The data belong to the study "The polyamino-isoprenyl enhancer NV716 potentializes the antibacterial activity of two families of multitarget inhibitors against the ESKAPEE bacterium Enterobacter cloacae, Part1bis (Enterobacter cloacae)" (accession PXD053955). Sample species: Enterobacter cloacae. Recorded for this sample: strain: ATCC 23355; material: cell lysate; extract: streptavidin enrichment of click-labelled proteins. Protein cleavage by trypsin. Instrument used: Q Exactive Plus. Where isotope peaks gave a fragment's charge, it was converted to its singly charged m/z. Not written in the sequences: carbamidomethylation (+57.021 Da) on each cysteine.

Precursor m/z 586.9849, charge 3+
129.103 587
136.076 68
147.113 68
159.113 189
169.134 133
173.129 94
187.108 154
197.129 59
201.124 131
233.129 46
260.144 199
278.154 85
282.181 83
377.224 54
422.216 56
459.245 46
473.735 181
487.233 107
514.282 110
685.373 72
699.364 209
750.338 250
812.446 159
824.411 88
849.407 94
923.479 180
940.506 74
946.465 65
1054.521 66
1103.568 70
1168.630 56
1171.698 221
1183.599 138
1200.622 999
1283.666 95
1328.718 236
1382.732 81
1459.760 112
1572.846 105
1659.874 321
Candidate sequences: {"VSLMKPYQINAHVMK": "confident, 99%"}
Modified residues: none
Molecular formula: C79H131N21O20S2
Calculated monoisotopic mass: 1757.9321 Da
Error: +0.5 ppm
Species: Enterobacter cloacae
Measured neutral mass: 1757.933 Da
Explained peaks: 147.113 = y1+; 278.154 = y2+; 377.224 = y3+; 514.282 = y4+; 699.364 = y6+; 812.446 = y7+; 940.506 = y8+; 1103.568 = y9+; 1200.622 = y10+; 1328.718 = y11+; 1459.760 = y12+; 1572.846 = y13+; 1659.874 = y14+; 187.108 = b2+; 1382.732 = b12+; 129.103 = y1-H2O+; 260.144 = y2-H2O+; 923.479 = y8-NH3+; 1183.599 = y10-NH3+; 282.181 = b3-H2O+; 159.113 = a2+; 173.129 = int(SL-CO); 201.124 = int(SL); 422.216 = int(NAHV); 136.076 = Imm-Y